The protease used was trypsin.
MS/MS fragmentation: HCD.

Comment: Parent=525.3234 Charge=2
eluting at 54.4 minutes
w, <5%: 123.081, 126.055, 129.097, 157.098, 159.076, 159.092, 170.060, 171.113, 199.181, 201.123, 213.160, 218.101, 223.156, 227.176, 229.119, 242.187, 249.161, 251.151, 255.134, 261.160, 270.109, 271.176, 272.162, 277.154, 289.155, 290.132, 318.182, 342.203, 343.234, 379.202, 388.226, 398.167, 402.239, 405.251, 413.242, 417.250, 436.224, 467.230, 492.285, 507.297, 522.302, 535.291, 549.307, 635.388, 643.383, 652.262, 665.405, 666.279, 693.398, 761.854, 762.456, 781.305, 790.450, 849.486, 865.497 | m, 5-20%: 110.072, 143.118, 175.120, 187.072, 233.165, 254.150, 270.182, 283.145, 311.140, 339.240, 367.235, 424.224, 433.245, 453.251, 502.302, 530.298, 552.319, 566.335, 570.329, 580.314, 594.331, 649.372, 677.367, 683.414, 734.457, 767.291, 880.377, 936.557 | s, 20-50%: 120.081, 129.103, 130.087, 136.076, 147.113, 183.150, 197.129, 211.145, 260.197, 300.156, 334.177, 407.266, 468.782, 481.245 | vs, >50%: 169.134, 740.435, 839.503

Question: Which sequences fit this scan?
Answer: LPVGLYFIK - confident

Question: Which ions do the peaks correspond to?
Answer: {"147.113": "y1", "260.197": "y2", "407.266": "y3", "570.329": "y4", "683.414": "y5", "740.435": "y6", "839.503": "y7", "936.557": "y8", "468.782": "y8^2", "211.145": "b2", "367.235": "b4", "643.383": "b6", "790.450": "b7", "129.103": "y1-18", "130.087": "y1-17", "242.187": "y2-18", "552.319": "y4-18", "277.154": "y4-17^2", "183.150": "a2", "339.240": "a4", "762.456": "a7", "143.118": "int GL-28", "157.098": "int VG", "169.134": "int PV-28", "171.113": "int GL", "197.129": "int PV", "233.165": "int FI-28", "254.150": "int PVG", "261.160": "int FI", "270.182": "int VGL", "283.145": "int YF-28", "311.140": "int YF", "334.177": "int GLY", "424.224": "int LYF", "433.245": "int VGLY", "481.245": "int GLYF", "530.298": "int PVGLY", "677.367": "int PVGLYF", "120.081": "immonium F", "136.076": "immonium Y"}

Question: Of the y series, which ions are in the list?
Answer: y1, y2, y3, y4, y5, y6, y7 and y8.

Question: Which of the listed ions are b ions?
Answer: b2, b4, b6 and b7.

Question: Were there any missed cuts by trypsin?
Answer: None present.

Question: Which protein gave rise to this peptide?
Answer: Integrin alpha-4 (ITGA4, P13612, Homo sapiens), residues 679 to 687.